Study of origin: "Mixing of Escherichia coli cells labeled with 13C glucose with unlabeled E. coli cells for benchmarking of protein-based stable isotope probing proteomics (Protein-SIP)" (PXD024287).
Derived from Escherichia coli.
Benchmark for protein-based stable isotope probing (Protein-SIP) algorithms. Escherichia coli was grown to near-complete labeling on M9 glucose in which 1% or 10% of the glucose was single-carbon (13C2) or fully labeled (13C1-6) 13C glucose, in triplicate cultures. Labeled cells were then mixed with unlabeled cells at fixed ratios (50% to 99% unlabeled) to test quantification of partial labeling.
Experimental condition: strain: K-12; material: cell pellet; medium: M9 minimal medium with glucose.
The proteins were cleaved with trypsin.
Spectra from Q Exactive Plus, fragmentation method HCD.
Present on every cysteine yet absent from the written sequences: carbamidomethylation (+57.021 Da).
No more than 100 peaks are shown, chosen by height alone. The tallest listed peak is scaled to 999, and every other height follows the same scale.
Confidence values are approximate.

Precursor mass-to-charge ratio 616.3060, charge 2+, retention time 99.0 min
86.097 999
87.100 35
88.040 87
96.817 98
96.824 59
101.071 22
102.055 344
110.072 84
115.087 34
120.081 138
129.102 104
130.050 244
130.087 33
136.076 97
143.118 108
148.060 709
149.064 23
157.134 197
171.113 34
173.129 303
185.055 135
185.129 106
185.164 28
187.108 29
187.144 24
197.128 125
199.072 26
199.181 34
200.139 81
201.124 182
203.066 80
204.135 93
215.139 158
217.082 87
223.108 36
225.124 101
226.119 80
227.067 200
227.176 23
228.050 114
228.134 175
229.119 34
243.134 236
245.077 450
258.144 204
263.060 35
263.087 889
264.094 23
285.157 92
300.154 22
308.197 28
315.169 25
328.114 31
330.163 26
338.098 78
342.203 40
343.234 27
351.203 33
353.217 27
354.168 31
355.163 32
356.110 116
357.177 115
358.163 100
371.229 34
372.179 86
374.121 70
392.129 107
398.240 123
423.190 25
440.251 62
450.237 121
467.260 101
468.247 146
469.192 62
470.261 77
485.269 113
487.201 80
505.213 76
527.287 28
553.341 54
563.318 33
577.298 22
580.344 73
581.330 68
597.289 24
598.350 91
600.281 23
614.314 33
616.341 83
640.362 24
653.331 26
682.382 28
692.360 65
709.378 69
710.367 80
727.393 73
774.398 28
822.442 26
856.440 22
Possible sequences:
1. SLGINIELEDE | 99%
Calculated mass: 1230.5980 Da
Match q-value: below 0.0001
Species: Escherichia coli
Measured neutral mass: 1230.597 Da
Order taken from the database: S1-L2
Fragment annotation: y1 (148.060); y2 (263.087); y3 (392.129); y4 (505.213); b2 (201.124); b3 (258.144); b4 (371.229); b5 (485.269); b6 (598.350); b7 (727.393); y1-H2O (130.050); y2-H2O (245.077); y3-H2O (374.121); y4-H2O (487.201); b4-H2O (353.217); b5-H2O (467.260); b5-NH3 (468.247); b6-H2O (580.344); b6-NH3 (581.330); b7-H2O (709.378); b7-NH3 (710.367); a2 (173.129); a4 (343.234); internal LG-CO (143.118); internal LG (171.113); internal IN-CO (200.139); internal IE-CO (215.139); internal IE-H2O (225.124); internal IN (228.134); internal IE (243.134); internal GIN (285.157); internal NIE (357.177); internal LED (358.163); internal LGIN (398.240); internal INIE (470.261); imm L/I (86.097); imm D (88.040); imm E (102.055); imm L/I 13C (87.100); y1 13C (149.064)